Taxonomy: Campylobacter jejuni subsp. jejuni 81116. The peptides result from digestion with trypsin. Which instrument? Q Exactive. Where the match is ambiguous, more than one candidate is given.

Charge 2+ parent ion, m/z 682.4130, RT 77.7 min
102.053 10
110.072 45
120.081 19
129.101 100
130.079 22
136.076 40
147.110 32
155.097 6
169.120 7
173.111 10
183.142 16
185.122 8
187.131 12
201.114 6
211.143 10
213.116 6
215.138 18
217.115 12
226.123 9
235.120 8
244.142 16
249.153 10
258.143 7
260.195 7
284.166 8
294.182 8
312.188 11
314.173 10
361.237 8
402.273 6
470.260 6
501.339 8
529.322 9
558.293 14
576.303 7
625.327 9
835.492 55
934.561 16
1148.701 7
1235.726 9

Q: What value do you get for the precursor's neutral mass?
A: The expression (m/z − 1.00728) × 2 evaluates to 1362.811 Da.

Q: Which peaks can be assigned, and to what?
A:
- 147.110: y_1
- 260.195: y_2
- 361.237: y_3
- 835.492: y_7
- 934.561: y_8
- 1148.701: y_10
- 1235.726: y_11
- 129.101: y_1-H2O
- 576.303: PLTYT internal
- 136.076: immonium Y

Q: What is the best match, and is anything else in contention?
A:
* KSTIVPLTYTIK, almost certain

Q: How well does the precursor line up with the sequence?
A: The expected m/z is 682.4134, making the error -0.6 ppm.